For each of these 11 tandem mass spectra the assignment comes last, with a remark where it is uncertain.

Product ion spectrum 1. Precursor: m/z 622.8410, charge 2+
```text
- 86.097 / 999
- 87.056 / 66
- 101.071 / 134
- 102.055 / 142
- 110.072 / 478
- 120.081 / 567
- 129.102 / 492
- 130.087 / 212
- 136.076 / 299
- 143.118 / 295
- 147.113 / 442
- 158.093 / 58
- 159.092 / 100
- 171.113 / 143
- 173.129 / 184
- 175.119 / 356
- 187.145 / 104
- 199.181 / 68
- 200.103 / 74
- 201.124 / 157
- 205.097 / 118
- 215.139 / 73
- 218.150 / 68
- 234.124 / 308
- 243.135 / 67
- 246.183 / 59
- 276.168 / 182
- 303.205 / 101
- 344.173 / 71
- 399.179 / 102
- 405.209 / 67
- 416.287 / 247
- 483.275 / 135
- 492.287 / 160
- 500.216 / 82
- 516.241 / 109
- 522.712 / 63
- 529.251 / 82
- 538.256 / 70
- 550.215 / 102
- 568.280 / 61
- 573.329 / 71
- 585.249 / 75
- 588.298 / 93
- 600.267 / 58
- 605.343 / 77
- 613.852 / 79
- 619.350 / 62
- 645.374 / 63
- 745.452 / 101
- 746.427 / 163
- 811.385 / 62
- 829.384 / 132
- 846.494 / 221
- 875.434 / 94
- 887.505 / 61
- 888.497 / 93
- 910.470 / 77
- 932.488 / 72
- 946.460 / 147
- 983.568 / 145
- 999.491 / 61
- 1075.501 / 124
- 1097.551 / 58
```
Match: (cam)-GFHTTIDIGVK
Probability: 55%
Not ruled out: GFH(cam)TTIDIGVK 15%
The doubt is over which residue is modified.
Assignments (best match):
- Imm-L/I, 86.097
- a1, 87.056
- Imm-H, 110.072
- Imm-F, 120.081
- y1-H2O, 129.102
- y1-NH3, 130.087
- internal IG-CO, 143.118
- y1, 147.113
- internal IG, 171.113
- internal TI-CO, 187.145
- internal TI, 215.139
- a2, 234.124
- y2, 246.183
- y3, 303.205
- b3, 399.179
- y4, 416.287
- y9-H2O²⁺, 483.275
- y9²⁺, 492.287
- b4, 500.216
- y7, 745.452
- b7-H2O, 811.385
- b7, 829.384
- y8, 846.494
- y9, 983.568
- b9, 999.491

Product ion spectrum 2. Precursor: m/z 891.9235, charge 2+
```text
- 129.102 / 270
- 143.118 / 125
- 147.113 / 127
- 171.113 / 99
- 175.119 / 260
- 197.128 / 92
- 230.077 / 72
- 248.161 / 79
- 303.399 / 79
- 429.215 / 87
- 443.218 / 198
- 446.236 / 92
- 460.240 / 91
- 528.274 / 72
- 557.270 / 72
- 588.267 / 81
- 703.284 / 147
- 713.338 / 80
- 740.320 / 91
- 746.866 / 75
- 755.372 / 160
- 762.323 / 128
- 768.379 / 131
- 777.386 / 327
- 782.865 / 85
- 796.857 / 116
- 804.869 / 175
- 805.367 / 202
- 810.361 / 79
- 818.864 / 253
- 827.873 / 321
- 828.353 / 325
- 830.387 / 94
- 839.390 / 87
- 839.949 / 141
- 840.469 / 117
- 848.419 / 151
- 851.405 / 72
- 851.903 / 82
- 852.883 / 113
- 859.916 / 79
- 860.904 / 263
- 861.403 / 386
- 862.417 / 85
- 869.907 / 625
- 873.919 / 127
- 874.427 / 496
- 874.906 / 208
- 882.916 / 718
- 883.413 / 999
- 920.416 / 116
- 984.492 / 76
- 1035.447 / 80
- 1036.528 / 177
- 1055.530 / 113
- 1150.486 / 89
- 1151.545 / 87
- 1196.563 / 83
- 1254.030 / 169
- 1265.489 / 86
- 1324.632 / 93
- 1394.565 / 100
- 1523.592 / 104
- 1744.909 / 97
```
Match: NDTKEDVFVHQTAIK plus a calcium ion in place of two protons (+37.947 Da), site not determined
Probability: 25%
Assignments:
- y1-H2O, 129.102
- y1, 147.113
- b2, 230.077
- b5, 588.267
- b13²⁺, 762.323
- y13-H2O²⁺, 768.379
- y13²⁺, 777.386
- b14-NH3²⁺, 810.361
- b14²⁺, 818.864
- p-H2O²⁺, 882.916
- p-NH3²⁺, 883.413
- y11, 1324.632

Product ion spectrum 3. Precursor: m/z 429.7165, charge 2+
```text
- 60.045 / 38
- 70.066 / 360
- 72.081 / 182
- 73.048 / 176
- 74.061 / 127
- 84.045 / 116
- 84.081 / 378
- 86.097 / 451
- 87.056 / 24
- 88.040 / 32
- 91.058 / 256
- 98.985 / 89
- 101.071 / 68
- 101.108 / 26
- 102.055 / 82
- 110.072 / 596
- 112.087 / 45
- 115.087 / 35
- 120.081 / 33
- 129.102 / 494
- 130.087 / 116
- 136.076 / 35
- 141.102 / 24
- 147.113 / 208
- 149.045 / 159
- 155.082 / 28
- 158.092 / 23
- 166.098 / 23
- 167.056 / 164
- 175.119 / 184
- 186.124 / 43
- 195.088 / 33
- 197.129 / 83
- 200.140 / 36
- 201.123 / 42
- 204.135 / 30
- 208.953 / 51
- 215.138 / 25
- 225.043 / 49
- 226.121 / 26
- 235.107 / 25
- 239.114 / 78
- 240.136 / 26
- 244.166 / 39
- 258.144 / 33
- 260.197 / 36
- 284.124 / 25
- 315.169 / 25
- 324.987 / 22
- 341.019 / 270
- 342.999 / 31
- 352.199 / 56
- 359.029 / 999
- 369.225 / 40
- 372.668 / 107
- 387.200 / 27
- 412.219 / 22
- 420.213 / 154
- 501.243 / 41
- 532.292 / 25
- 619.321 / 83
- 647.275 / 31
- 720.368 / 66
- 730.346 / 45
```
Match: HTSYPPR as its M+1 isotope
Probability: 80%
Assignments:
- Imm-S, 60.045
- Imm-P, 70.066
- Imm-T, 74.061
- Imm-H, 110.072
- Imm-R-NH3, 112.087
- Imm-Y, 136.076
- y1-NH3, 158.092
- y1, 175.119
- b2, 239.114
- y3-NH3, 352.199
- y3, 369.225
- p-H2O²⁺, 420.213
- y4, 532.292
- y5, 619.321
- y6, 720.368

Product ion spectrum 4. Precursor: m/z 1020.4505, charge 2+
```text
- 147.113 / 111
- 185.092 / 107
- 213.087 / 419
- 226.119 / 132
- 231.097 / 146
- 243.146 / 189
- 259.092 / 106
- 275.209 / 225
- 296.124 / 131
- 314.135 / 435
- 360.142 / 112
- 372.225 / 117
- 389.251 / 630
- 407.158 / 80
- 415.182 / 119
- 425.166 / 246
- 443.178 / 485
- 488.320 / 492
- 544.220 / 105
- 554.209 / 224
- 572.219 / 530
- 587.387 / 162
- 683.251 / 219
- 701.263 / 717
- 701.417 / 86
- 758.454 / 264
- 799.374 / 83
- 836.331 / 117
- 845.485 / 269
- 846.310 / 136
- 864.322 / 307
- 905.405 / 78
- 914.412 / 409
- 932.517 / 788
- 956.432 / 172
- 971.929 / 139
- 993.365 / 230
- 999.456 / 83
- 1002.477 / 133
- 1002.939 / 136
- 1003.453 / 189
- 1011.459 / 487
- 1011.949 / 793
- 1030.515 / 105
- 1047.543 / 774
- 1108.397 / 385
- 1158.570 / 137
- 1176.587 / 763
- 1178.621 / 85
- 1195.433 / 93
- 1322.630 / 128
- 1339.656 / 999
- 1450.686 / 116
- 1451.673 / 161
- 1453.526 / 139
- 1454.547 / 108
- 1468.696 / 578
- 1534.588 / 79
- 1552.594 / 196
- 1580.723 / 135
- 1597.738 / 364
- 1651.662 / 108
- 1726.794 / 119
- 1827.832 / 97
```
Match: PDTEEEYEDSSGNVVNKK
Probability: 99%
Assignments:
- y1, 147.113
- a2, 185.092
- b2, 213.087
- internal TE, 231.097
- internal NK, 243.146
- internal EE, 259.092
- y2, 275.209
- b3-H2O, 296.124
- b3, 314.135
- internal TEE, 360.142
- y3-NH3, 372.225
- y3, 389.251
- a4, 415.182
- b4-H2O, 425.166
- b4, 443.178
- y4, 488.320
- b5-H2O, 554.209
- b5, 572.219
- y5, 587.387
- b6-H2O, 683.251
- b6, 701.263
- y7, 758.454
- y14²⁺, 799.374
- a7, 836.331
- y8, 845.485
- b7-H2O, 846.310
- b7, 864.322
- y16-H2O²⁺, 905.405
- y16²⁺, 914.412
- y9, 932.517
- y17²⁺, 971.929
- b8, 993.365
- p-H2O²⁺, 1011.459
- p-NH3²⁺, 1011.949
- y10-NH3, 1030.515
- y10, 1047.543
- b9, 1108.397
- y11-H2O, 1158.570
- y11, 1176.587
- b10, 1195.433
- y12-NH3, 1322.630
- y12, 1339.656
- y13-H2O, 1450.686
- y13-NH3, 1451.673
- b13, 1453.526
- y13, 1468.696
- b14-H2O, 1534.588
- b14, 1552.594
- y14-NH3, 1580.723
- y14, 1597.738
- b15, 1651.662
- y15, 1726.794
- y16, 1827.832

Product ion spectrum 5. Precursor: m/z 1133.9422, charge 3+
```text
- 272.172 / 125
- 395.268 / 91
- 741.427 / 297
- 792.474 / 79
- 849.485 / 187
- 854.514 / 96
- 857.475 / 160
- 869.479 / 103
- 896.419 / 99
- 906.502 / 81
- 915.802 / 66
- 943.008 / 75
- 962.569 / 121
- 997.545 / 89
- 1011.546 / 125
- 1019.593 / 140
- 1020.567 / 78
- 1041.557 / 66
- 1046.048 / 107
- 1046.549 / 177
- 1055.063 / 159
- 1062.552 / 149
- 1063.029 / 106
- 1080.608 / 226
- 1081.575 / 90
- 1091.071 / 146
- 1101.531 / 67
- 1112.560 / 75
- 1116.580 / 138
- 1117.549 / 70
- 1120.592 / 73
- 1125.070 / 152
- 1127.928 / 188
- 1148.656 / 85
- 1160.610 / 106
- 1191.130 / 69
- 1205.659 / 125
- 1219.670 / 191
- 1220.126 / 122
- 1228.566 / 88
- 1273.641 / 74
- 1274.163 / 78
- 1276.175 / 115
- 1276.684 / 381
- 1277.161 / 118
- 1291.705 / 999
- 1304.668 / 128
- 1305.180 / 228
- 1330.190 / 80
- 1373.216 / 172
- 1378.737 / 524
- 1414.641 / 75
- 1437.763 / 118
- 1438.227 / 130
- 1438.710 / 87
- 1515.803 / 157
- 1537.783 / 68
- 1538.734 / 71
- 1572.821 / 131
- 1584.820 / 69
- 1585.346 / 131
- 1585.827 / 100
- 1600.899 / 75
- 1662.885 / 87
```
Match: VLLSLEHGLWAPNLH(cam)FHSPNPEIPALLDGR
Probability: 40%
Not ruled out: VLLSLEH(cam)GLWAPNLHFHSPNPEIPALLDGR 20%
The doubt is over which residue is modified.
Assignments (best match):
- b4-H2O, 395.268
- y7, 741.427
- b7, 792.474
- b8, 849.485
- y8, 854.514
- b15²⁺, 869.479
- b16²⁺, 943.008
- b9, 962.569
- b17²⁺, 1011.546
- b18-H2O²⁺, 1046.048
- b18-NH3²⁺, 1046.549
- b18²⁺, 1055.063
- y10, 1080.608
- y19²⁺, 1091.071
- p-H2O³⁺, 1127.928
- b10, 1148.656
- b20²⁺, 1160.610
- b11, 1219.670
- b22²⁺, 1273.641
- y22²⁺, 1276.175
- y12, 1291.705
- y23²⁺, 1304.668
- y23²⁺+i, 1305.180
- b23²⁺, 1330.190
- y24²⁺, 1373.216
- y13, 1378.737
- y14, 1515.803
- y27²⁺, 1537.783
- b28²⁺, 1584.820
- y28-H2O²⁺, 1585.346
- y28-NH3²⁺, 1585.827
- y15, 1662.885

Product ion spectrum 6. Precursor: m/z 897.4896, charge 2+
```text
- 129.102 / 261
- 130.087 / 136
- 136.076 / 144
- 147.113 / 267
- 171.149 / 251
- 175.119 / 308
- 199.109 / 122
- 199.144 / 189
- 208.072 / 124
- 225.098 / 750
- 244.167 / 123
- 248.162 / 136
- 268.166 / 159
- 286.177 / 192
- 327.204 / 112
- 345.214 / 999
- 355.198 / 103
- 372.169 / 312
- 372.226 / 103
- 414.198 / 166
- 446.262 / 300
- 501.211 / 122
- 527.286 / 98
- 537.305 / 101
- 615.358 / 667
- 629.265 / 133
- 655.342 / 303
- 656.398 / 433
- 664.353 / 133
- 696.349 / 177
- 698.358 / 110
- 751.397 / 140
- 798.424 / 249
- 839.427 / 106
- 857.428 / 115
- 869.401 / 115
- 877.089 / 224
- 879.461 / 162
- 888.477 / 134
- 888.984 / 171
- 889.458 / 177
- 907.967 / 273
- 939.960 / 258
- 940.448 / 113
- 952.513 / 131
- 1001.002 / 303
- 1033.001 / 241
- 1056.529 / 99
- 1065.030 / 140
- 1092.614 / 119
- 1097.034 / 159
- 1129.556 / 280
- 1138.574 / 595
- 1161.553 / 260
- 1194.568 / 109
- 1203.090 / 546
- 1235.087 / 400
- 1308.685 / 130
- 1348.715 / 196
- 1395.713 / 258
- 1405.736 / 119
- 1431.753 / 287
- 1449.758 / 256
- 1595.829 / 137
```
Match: VVSISSEHLE(cam)PITPTK
Probability: 90%
Assignments:
- y1-H2O, 129.102
- y1-NH3, 130.087
- y1, 147.113
- a2, 171.149
- internal TP, 199.109
- b2, 199.144
- y2, 248.162
- b3-H2O, 268.166
- b3, 286.177
- y3-H2O, 327.204
- y3, 345.214
- y4, 446.262
- y6, 656.398
- y12²⁺, 698.358
- y14²⁺, 798.424
- b8, 839.427
- p-H2O²⁺, 888.477
- p-H2O²⁺+i, 888.984
- b9, 952.513
- y9, 1092.614
- b10, 1138.574
- y11, 1308.685
- b12, 1348.715
- y12, 1395.713
- b13-H2O, 1431.753
- b13, 1449.758
- y14, 1595.829

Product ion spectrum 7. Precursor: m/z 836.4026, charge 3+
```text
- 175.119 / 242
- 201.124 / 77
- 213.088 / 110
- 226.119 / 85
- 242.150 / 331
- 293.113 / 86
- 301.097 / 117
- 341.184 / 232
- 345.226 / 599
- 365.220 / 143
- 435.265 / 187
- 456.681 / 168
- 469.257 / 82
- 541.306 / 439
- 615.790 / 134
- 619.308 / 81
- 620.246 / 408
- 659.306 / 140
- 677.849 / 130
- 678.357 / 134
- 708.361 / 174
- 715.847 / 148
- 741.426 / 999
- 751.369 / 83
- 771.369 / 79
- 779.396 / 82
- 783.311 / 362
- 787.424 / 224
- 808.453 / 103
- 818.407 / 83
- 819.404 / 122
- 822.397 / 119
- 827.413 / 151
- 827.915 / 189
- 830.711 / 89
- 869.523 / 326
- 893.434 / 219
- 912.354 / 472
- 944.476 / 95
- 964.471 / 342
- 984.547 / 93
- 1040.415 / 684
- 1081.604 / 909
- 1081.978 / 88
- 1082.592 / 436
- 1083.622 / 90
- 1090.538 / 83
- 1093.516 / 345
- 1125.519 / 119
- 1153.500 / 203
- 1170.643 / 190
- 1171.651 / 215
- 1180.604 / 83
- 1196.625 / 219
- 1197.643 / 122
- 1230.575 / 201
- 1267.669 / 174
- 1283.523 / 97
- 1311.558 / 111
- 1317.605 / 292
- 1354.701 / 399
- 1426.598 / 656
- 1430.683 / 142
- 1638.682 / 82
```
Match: unassigned

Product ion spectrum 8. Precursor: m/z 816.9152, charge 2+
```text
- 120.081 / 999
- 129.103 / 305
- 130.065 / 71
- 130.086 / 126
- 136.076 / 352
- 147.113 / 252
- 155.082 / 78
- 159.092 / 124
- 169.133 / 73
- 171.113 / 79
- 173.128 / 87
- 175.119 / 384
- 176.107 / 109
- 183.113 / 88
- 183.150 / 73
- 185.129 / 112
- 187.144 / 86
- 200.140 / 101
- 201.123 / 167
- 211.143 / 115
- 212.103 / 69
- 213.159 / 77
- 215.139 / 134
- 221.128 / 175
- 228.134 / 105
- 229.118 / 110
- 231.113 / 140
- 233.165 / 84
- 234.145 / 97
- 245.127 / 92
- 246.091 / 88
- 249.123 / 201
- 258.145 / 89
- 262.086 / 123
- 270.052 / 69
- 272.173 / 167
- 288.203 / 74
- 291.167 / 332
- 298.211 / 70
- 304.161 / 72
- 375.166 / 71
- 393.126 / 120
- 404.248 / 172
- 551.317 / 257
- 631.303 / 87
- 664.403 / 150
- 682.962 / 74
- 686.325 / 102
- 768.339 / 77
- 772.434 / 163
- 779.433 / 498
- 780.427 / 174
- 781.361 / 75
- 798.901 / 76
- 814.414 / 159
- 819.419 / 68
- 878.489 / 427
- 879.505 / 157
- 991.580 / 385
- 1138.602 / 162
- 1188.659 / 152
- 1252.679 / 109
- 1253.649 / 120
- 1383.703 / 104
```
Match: FTMNM(ox)LVDIFLGSK as its M+1 isotope
Probability: 98%
Assignments:
- Imm-F, 120.081
- y1-H2O, 129.103
- y1-NH3, 130.086
- y1, 147.113
- internal LG, 171.113
- internal DI-CO, 201.123
- internal LV, 213.159
- a2, 221.128
- internal DI, 229.118
- b2-H2O, 231.113
- y2, 234.145
- internal MN, 246.091
- b2, 249.123
- internal LGS, 258.145
- internal NM(ox), 262.086
- y3, 291.167
- internal MNM(ox), 393.126
- y4, 404.248
- y5, 551.317
- y6, 664.403
- y7, 779.433
- y8, 878.489
- y9, 991.580
- y10, 1138.602
- y11-CH4SO, 1188.659
- y11, 1252.679
- y12, 1383.703

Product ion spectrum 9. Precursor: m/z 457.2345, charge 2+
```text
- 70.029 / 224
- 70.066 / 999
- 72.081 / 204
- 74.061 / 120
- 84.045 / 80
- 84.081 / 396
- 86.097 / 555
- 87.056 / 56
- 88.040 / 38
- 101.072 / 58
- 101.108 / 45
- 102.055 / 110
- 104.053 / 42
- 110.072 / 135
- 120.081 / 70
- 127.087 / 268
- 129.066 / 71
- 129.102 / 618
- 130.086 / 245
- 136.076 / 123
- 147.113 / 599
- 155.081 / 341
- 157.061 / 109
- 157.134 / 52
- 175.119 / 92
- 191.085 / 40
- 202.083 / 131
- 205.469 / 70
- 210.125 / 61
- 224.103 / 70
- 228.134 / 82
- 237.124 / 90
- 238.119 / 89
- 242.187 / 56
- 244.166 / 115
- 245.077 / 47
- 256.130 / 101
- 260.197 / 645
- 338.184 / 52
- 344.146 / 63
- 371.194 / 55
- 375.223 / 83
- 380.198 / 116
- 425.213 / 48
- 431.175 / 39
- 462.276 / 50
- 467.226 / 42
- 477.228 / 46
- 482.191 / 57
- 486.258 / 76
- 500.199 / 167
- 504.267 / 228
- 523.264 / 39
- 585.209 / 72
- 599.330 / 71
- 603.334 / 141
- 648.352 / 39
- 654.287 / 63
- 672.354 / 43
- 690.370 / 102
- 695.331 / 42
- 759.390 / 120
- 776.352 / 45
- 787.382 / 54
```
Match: GPS(-h2o)SVEDIK
Probability: 50%
Not ruled out: GPSS(-h2o)VEDIK 35%
The doubt is over which residue is modified.
Assignments (best match):
- Imm-P, 70.066
- Imm-V, 72.081
- Imm-E-H2O, 84.045
- Imm-K-NH3, 84.081
- Imm-L/I, 86.097
- Imm-D, 88.040
- Imm-K, 101.108
- Imm-E, 102.055
- a2, 127.087
- internal S(-h2o)S-CO, 129.066
- y1-H2O, 129.102
- y1-NH3, 130.086
- y1, 147.113
- b2, 155.081
- internal S(-h2o)S, 157.061
- b3, 224.103
- internal S(-h2o)SV-H2O, 238.119
- y2-H2O, 242.187
- internal ED, 245.077
- internal S(-h2o)SV, 256.130
- y2, 260.197
- internal VED, 344.146
- y7-H2O²⁺, 371.194
- y3, 375.223
- y7²⁺, 380.198
- internal SVED, 431.175
- y4-H2O, 486.258
- y4, 504.267
- y5, 603.334
- y6-H2O, 672.354
- y6, 690.370
- y7, 759.390

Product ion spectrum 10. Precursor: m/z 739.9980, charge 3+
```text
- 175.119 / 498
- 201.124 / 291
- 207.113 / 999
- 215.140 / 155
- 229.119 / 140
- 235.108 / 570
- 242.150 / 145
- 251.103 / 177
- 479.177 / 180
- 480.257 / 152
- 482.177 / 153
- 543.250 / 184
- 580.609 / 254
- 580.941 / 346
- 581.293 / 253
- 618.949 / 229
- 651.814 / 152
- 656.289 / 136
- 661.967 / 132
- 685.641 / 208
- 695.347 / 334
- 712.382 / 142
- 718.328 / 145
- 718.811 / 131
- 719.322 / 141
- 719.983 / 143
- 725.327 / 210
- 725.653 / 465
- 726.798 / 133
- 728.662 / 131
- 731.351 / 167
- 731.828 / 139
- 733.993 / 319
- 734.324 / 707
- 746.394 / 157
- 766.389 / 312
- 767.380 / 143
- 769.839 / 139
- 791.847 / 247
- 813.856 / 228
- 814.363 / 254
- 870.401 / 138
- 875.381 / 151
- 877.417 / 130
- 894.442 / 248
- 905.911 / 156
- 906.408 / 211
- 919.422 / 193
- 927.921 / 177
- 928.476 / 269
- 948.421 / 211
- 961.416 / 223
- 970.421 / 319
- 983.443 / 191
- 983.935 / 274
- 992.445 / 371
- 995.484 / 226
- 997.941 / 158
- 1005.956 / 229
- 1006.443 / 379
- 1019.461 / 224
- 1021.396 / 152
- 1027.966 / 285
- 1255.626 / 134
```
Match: unassigned

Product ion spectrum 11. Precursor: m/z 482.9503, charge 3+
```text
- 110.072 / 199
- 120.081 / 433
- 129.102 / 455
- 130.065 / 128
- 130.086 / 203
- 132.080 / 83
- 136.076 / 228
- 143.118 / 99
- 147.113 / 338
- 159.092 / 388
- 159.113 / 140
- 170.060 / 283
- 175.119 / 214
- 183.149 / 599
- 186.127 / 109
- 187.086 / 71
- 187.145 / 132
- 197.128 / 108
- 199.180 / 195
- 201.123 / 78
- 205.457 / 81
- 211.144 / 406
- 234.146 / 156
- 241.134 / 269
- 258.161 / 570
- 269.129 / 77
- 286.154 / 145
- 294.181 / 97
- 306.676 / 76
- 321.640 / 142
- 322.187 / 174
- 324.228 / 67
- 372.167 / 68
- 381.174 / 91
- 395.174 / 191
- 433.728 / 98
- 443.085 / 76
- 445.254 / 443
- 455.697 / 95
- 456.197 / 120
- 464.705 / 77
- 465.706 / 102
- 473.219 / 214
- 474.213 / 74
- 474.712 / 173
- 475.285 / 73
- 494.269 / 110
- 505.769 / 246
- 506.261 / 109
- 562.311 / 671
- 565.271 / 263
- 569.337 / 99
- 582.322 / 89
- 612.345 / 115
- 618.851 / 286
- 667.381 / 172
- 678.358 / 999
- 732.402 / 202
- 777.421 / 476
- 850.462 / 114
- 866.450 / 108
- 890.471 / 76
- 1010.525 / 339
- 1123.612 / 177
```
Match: IPLLSD(-h2o)LTHQISK
Probability: 40%
Not ruled out: IPLLSDLT(-h2o)HQISK 30%; IPLLS(-h2o)DLTHQISK 20%
The doubt is over which residue is modified.
Assignments (best match):
- Imm-H, 110.072
- y1-H2O, 129.102
- y1-NH3, 130.086
- y1, 147.113
- a2, 183.149
- b2, 211.144
- y2, 234.146
- y5²⁺, 306.676
- b3, 324.228
- y12³⁺, 445.254
- y4, 475.285
- y9²⁺, 505.769
- y10²⁺, 562.311
- y5, 612.345
- y11²⁺, 618.851
- y12²⁺, 667.381
- y9, 1010.525
- y10, 1123.612

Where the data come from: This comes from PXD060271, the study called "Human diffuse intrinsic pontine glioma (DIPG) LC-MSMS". Species sampled: Homo sapiens. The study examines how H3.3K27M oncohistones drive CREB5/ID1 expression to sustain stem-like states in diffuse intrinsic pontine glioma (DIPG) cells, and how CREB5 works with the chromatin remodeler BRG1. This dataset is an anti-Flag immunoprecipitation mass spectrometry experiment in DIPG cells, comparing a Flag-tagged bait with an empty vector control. Cleavage enzyme: trypsin. MS/MS on Q Exactive HF, fragmentation by HCD.